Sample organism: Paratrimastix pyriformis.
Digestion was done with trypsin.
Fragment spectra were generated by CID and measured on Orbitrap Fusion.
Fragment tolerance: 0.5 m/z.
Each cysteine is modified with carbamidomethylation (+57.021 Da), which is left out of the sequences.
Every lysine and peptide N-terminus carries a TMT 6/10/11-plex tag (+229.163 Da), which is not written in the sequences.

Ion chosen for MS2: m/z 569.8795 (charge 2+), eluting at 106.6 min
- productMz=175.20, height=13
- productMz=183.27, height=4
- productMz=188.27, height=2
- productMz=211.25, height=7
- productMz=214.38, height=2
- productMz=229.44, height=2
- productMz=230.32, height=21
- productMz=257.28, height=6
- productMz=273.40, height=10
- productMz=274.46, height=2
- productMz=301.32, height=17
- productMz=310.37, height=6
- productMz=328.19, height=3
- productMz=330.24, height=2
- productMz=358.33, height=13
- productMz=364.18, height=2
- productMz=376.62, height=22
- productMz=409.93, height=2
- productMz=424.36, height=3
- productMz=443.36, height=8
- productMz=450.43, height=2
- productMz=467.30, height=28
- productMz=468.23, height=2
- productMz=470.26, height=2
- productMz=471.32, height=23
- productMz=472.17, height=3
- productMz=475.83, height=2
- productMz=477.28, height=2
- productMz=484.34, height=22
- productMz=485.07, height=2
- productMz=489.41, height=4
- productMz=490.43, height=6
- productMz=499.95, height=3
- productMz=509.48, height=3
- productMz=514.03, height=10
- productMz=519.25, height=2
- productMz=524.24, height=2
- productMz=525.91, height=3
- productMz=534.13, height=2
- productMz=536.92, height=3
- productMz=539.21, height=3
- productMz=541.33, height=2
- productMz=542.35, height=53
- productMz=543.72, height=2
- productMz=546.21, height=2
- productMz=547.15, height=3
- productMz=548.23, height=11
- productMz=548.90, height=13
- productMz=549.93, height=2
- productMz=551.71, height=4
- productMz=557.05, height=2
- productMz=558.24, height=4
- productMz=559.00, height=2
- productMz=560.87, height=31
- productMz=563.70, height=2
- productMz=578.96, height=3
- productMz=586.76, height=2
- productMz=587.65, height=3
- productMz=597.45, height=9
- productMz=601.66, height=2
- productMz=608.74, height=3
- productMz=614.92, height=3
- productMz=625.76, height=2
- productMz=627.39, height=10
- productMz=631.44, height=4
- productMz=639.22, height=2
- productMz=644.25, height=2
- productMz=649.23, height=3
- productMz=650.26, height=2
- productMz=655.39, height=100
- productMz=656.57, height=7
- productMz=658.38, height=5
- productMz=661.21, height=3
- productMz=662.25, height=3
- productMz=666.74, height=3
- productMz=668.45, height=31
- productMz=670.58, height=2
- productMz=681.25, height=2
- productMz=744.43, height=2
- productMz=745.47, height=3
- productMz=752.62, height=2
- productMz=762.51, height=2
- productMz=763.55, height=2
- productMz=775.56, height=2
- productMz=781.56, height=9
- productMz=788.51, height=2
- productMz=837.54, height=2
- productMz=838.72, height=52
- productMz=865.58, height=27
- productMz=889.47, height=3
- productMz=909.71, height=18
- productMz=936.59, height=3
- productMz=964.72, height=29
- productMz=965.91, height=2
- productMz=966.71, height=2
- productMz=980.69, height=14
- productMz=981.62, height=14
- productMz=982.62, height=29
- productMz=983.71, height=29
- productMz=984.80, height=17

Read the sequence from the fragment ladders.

From precursor m/z 569.8795 and charge 2+, the neutral mass comes to 1137.744 Da.

y ladder from the C-terminus, baseline water + proton = 19.018:
y1 175.20: +156.18 = R
y ion 484.34: +309.14 = a stretch of undetermined residues
y ion 597.45: +113.11 = L/I
y ion 668.45: +71.00 = A
y ion 781.56: +113.11 = L/I
y ion 838.72: +57.16 = G
Gap from the last y ion to MH+: 300.03 = A with the terminal +229.16

b series | from N-terminus | start H+ (1.007):
b1 301.32: +300.31 = A with the terminal +229.16
b2 358.33: +57.01 = G
b3 471.32: +112.99 = L/I
b4 542.35: +71.03 = A
b5 655.39: +113.04 = L/I
b6 752.62: +97.23 = P
b7 865.58: +112.96 = L/I
b8 964.72: +99.14 = V
Between the last b ion and the whole peptide (MH+ - H2O): 156.02 = R

Peptide match AGIAIPLVR; calc. mass 1137.744 Da. The mass differences alone cannot distinguish L from I.

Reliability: very strong
Peaks accounted for: 175.20 = y1 | 484.34 = y4 | 597.45 = y5 | 668.45 = y6 | 781.56 = y7 | 838.72 = y8 | 301.32 = b1 | 358.33 = b2 | 471.32 = b3 | 542.35 = b4 | 655.39 = b5 | 752.62 = b6 | 865.58 = b7 | 964.72 = b8 | 467.30 = y4-NH3 | 273.40 = a1 | 443.36 = a3 | 560.87 = p-H2O++ | 468.23 = y4-NH3 13C | 472.17 = b3 13C | 656.57 = b5 13C | 965.91 = b8 13C